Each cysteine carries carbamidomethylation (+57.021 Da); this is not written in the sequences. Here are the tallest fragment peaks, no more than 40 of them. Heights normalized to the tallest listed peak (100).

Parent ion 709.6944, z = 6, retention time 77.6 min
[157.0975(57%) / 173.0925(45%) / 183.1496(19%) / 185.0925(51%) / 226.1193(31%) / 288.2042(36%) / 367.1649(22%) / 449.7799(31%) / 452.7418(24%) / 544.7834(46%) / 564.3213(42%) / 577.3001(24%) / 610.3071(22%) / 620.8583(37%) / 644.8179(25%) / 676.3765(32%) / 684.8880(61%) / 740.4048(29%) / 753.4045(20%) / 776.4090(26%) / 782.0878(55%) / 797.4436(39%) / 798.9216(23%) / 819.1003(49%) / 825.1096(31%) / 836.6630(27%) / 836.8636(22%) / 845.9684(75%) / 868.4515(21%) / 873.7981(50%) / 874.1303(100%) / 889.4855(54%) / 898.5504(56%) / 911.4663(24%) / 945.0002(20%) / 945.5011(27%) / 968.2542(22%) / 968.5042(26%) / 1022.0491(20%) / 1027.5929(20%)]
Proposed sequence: EAPSPLMIHSPQMSQFQSLTHQSPPQQNVQ[+0.9840]PKKQELR
Estimated probability: 75%
Alternative assignments: EAPSPLMIHSPQMSQFQSLTHQSPPQQN[+0.9840]VQPKKQELR, probability 10%
These differ only in where the modification sits.
Protein: Bromodomain-containing protein 4 (BRD4, O60885) | Location: 1061-1097 | Species: Homo sapiens | Measured neutral mass: 4252.123 Da
Interpreted peaks for the first candidate: y2 288.2042, y7 898.5504, y7²⁺ 449.7799, y8 1027.5929, y10²⁺ 620.8583, y11²⁺ 684.8880, y13²⁺ 797.4436, y14²⁺ 845.9684, y14³⁺ 564.3213, y15²⁺ 889.4855, y17²⁺ 1022.0491, y20³⁺ 782.0878, y22³⁺ 873.7981, y24³⁺ 945.5011, b12²⁺ 644.8179, y11-NH3²⁺ 676.3765, y12-NH3²⁺ 740.4048, y16-NH3²⁺ 945.0002, b4-H2O 367.1649, b6-H2O 577.3001, a2 173.0925, internal PS-CO 157.0975, internal PS 185.0925, internal PQ 226.1193, y22³⁺ 13C 874.1303

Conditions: Biological source: Homo sapiens. Sample conditions: strain: HEK293T; material: Myc-BRD4 immunoprecipitate gel band; genotype: overexpression of Myc-BRD4. Digest: trypsin. For these measurements the instrument was Orbitrap Fusion Lumos and fragmentation was done by HCD.